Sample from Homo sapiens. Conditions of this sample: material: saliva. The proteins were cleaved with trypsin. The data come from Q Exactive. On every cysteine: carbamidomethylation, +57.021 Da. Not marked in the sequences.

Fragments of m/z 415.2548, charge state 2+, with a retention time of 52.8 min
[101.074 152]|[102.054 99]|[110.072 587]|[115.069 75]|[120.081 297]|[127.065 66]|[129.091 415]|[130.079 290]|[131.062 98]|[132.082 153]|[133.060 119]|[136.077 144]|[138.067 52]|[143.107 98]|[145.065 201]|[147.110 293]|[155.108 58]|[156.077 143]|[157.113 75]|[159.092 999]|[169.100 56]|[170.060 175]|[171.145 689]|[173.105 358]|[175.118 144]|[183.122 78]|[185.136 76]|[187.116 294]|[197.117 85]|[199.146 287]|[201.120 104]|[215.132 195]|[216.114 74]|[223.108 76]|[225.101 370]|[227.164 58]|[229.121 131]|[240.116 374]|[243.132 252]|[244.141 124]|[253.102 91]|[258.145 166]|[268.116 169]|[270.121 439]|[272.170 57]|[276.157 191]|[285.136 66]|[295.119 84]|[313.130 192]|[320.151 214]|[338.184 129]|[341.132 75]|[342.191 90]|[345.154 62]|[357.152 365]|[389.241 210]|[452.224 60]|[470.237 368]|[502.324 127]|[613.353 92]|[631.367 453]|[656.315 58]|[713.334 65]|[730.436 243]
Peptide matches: {"VVELIEK": "secure"}
Chemical formula: C38H68N8O12
Monoisotopic mass: 828.4957 Da
Intensity explained: 15%
Cleavages seen: 5 of 6
Protein match: Adenylate kinase 2, mitochondrial (AK2, P54819)
Protein positions: 79-85
Precursor neutral mass: 828.495 Da
Specificity: one end was not made by the enzyme
Residues the ladder does not order: E6-K7
Matched peaks: y_2 (276.16), y_3 (389.24), y_4 (502.32), y_5 (631.37), y_6 (730.44), b_2 (199.15), y_2-H2O (258.15), y_5-H2O (613.35), immonium E (102.05)